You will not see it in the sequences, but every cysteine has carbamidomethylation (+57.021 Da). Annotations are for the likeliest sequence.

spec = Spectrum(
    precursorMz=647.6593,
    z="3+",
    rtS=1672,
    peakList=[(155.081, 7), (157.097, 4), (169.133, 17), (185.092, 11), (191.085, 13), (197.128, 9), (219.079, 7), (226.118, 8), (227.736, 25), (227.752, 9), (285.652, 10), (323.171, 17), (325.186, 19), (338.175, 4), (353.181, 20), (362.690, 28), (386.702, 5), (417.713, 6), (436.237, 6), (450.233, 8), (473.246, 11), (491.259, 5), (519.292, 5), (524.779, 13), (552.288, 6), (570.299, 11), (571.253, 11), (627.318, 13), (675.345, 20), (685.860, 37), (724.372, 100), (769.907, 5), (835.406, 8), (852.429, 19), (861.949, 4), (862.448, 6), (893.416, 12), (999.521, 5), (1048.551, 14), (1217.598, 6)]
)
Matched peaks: y5 at 473.246 | y6 +P at 570.299 | y6 2+ at 285.652 | y7 +G at 627.318 | y8 +P at 724.372 | y8 2+ at 362.690 | y9 +Q at 852.429 | y11 +PV at 1048.551 | y11 2+ at 524.779 | y14 2+ +PPQ at 685.860 | y16 2+ +PA at 769.907 | y18 2+ +PS at 861.949 | b2 +SM at 219.079 | b6 at 571.253 | b9 +PPQ at 893.416 | b12 +PVQ at 1217.598 | y6-H2O at 552.288 | y9-NH3 at 835.406 | y9-H2O 2+ at 417.713 | a2 at 191.085 | int(PG) at 155.081 | int(PS-CO) at 157.097 | int(PV-CO) at 169.133 | int(PS) at 185.092 | int(PV) at 197.128 | int(PQ) at 226.118 | int(PPQ) at 323.171 | int(QPV) at 325.186 | int(PSPA) at 353.181 | int(PSPAP) at 450.233 | int(PAPPQ) at 491.259 | int(PPQPV) at 519.292 | y18 2+ 13C at 862.448
Candidates, best first:
1. SMPSPAPPQPVQPGPPGGSR	good, 90%
Mods: none
Theoretical neutral mass: 1939.9574 Da
Precursor mass error: -0.7 ppm
Matched intensity: 87%
Cleavages seen: 9 of 19
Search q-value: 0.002
Order not fixed by the main ion series: S1-M2, P3-S4, P5-A6, P7-Q9, P10-V11, P16-R20

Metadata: Proteolysis: trypsin. Spectra were acquired by HCD fragmentation.